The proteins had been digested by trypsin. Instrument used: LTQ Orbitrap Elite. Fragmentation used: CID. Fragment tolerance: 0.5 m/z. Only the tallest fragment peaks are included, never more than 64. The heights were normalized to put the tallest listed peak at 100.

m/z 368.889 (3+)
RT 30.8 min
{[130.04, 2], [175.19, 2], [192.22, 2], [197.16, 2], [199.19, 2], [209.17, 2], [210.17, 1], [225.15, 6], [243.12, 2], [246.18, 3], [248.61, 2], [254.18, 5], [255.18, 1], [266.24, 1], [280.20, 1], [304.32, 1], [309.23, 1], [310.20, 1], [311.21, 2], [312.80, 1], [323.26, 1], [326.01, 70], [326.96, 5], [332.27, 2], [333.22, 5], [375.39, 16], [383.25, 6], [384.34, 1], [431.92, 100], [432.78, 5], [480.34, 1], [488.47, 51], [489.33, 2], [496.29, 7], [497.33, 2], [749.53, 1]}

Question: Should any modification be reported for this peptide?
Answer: Modifications to report: none.

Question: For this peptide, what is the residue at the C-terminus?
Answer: Arginine, symbol R.

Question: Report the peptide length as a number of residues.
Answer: The peptide has 9 residues.

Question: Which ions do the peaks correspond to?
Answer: y3^2+ = 209.17, y7^2+ = 431.92, y8^2+ = 488.47, b2-NH3 = 225.15

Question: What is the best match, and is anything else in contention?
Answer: KIAFIDKNR (confidence 0.99)

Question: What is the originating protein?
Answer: Intraflagellar transport protein 80 homolog (IFT80, Q9P2H3), residues 478 to 486.

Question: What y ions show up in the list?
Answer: y3, y7 and y8.

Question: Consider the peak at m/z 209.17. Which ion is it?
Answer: m/z: 209.17 | Ion: y3^2+ | Description: the last 3 residues (KNR), charge 2+